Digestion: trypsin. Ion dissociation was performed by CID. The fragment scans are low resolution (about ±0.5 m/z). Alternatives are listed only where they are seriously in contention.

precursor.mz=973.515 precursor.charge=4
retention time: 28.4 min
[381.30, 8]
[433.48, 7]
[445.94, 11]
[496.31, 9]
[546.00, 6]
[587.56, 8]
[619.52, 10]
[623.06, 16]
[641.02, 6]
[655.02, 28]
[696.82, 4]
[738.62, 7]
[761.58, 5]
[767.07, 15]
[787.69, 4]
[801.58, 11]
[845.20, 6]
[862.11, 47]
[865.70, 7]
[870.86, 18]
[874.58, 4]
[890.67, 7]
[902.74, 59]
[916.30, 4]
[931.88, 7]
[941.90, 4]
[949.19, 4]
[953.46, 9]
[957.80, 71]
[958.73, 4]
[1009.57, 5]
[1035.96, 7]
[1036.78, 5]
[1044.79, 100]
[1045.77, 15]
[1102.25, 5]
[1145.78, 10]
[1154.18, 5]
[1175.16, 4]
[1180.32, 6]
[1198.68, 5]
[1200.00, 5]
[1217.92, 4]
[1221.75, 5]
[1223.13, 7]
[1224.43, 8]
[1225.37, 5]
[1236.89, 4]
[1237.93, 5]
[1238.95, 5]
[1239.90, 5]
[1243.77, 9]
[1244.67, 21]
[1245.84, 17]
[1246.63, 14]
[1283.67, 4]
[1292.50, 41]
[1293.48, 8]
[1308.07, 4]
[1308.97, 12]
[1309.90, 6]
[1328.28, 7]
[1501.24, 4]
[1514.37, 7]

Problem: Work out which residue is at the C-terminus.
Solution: Arginine (R).

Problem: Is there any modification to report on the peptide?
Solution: Yes. To be listed: a TMTpro tag on the N-terminus, a TMTpro tag on K2, oxidation on M5 and a TMTpro tag on K28.

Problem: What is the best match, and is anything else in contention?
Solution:
* (tmtpro)-QK(tmtpro)PQM(ox)APPVSDPENSQGPAAGSSDEPGK(tmtpro)R [99%]

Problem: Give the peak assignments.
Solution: 761.58: y4, 381.30: y4 2+, 890.67: y5 +E, 445.94: y5 2+, 767.07: y13 2+, 874.58: y15 2+ +SQ, 1044.79: y18 2+ +PEN, 1102.25: y19 2+ +D, 1145.78: y20 2+ +S, 1243.77: y22 2+ +PV, 862.11: y23 3+ +P, 546.00: b4 2+, 619.52: b5 2+ +M(ox), 1308.97: b6 +A, 655.02: b6 2+, 801.58: b9 2+ +PPV, 845.20: b10 2+ +S, 902.74: b11 2+ +D, 1180.32: b16 2+, 1501.24: b24 2+, 1292.50: y23 2+ or b19 2+, 1309.90: b6 iso1